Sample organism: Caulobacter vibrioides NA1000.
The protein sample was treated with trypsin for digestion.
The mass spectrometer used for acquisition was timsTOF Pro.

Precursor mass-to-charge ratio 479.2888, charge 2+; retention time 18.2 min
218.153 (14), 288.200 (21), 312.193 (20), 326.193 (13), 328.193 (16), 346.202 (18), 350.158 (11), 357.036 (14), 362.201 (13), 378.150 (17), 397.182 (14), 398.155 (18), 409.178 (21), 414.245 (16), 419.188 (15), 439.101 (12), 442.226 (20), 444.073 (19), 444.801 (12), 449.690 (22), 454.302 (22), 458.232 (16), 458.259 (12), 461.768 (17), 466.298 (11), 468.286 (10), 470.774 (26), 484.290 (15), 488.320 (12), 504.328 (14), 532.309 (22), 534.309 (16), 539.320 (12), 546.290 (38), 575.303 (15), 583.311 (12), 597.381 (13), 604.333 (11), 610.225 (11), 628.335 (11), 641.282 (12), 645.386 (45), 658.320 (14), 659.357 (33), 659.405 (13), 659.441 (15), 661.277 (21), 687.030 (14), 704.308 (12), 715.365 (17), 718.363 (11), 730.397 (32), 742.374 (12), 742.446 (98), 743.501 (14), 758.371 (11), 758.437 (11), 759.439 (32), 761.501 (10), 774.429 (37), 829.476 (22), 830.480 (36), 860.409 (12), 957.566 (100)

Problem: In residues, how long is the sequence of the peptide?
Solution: Its length is 10 residues.

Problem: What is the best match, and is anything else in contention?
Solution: KSPLAVAGSK
Confidence in the match: near certain

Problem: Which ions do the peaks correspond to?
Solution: 362.201 [y4] | 532.309 [y6] | 645.386 [y7] | 742.446 [y8] | 829.476 [y9] | 470.774 [prec-NH3^2+] | 957.566 [prec]

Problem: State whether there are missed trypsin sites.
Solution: 1 missed, following K1.